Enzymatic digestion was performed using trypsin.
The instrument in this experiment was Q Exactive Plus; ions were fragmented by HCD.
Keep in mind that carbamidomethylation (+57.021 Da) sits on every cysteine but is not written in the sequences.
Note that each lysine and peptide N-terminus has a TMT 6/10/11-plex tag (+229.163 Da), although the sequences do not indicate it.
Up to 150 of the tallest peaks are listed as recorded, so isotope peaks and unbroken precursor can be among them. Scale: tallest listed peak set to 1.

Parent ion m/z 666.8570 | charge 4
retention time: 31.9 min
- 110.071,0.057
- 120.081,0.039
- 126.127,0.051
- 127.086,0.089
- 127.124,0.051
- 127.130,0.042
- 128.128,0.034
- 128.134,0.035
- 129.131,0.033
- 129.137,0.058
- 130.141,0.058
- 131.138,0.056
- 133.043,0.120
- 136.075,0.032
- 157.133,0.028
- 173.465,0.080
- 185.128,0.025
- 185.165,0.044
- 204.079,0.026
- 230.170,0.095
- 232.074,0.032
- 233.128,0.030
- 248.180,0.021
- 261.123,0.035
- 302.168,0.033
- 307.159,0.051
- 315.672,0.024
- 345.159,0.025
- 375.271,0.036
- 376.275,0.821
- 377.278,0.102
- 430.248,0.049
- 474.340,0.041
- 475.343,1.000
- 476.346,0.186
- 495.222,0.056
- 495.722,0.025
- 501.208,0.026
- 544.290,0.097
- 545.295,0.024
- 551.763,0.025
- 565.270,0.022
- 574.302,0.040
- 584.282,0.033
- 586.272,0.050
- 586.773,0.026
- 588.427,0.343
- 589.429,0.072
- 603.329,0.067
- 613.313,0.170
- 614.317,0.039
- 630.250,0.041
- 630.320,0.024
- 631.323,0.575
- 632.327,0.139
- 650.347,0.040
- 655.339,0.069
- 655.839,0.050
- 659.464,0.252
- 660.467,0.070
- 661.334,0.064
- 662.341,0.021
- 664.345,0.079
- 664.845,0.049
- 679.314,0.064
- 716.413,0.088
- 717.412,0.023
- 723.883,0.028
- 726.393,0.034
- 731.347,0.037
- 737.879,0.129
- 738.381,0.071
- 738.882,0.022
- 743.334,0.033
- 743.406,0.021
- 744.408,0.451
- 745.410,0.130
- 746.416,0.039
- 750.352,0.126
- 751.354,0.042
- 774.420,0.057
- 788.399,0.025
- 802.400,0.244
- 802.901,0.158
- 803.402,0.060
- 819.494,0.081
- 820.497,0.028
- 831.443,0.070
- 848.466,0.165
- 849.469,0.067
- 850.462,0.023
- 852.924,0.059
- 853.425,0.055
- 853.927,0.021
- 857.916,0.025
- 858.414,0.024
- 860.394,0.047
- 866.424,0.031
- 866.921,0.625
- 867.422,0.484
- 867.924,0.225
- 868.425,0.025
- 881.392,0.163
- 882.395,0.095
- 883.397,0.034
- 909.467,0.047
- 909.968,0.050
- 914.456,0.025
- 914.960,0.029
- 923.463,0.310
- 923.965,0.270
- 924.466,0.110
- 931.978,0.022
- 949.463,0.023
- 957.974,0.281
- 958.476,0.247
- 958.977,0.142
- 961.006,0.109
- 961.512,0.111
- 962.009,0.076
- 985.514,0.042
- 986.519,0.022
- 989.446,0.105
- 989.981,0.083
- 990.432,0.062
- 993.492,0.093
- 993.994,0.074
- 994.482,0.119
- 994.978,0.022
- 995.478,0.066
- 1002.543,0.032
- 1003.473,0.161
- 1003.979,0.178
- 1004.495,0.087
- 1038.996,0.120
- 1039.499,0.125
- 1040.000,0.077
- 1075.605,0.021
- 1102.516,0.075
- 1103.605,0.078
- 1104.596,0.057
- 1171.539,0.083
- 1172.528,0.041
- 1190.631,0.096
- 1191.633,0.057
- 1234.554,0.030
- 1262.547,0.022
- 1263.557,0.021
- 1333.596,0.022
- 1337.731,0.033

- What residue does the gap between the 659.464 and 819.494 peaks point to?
  The distance between the peaks is 160.030, which fits the residue mass of cysteine (C) with carbamidomethylation, 160.031.

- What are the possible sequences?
  AENSIPYVSHFEELCALVK (confidence 0.99)

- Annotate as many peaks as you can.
  y1+ at 376.275, y2+ at 475.343, y3+ at 588.427, y4+ at 659.464, y5+ at 819.494, y9+ at 1337.731, y14++ at 961.006, b2+ at 430.248, b3+ at 544.290, b4+ at 631.323, b5+ at 744.408, b9+ at 1190.631, b10++ at 664.345, b11++ at 737.879, b12++ at 802.400, b13++ at 866.921, b14++ at 923.463, b15++ at 1003.473, b16++ at 1038.996, b4-H2O+ at 613.313, b5-H2O+ at 726.393, b10-H2O++ at 655.339, b13-H2O++ at 857.916, b14-H2O++ at 914.456, b15-H2O++ at 994.482, a4+ at 603.329, a5+ at 716.413, int. AL-CO at 157.133, int. AL at 185.128, int. CA-CO at 204.079, int. CA at 232.074, int. PY-CO at 233.128, int. PY at 261.123, int. LCA at 345.159, int. SHFE at 501.208, int. PYVSH at 584.282, int. PYVSHF at 731.347, imm H at 110.071, imm F at 120.081, imm C(cam) at 133.043, imm Y at 136.075, cleaved tag at 230.170, tag reporter at 126.127, tag reporter at 127.124, tag reporter at 127.130, tag reporter at 128.128, tag reporter at 128.134, tag reporter at 129.131, tag reporter at 129.137, tag reporter at 130.141, tag reporter at 131.138, y1+ iso1 at 377.278, y2+ iso1 at 476.346, b3+ iso1 at 545.295, y3+ iso1 at 589.429, b4-H2O+ iso1 at 614.317, b4+ iso1 at 632.327, b10-H2O++ iso1 at 655.839, y4+ iso1 at 660.467, b10++ iso1 at 664.845, a5+ iso1 at 717.412, b11++ iso1 at 738.381, b11++ iso2 at 738.882, b5+ iso1 at 745.410, b5+ iso2 at 746.416, b12++ iso1 at 802.901, b12++ iso2 at 803.402, y5+ iso1 at 820.497, b13-H2O++ iso1 at 858.414, b13++ iso1 at 867.422, b13++ iso2 at 867.924, b13++ iso3 at 868.425, b14-H2O++ iso1 at 914.960, b14++ iso1 at 923.965, b14++ iso2 at 924.466, y14++ iso1 at 961.512, y14++ iso2 at 962.009, b15-H2O++ iso1 at 994.978, b15++ iso1 at 1003.979, b16++ iso1 at 1039.499, b16++ iso2 at 1040.000, b9+ iso1 at 1191.633

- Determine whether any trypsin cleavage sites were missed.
  It has none.

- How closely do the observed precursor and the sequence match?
  Expected m/z 666.8581; deviation -1.7 ppm.

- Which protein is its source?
  Pyruvate kinase (CTHT_0017880, G0S2N6, Chaetomium thermophilum), residues 368 to 386.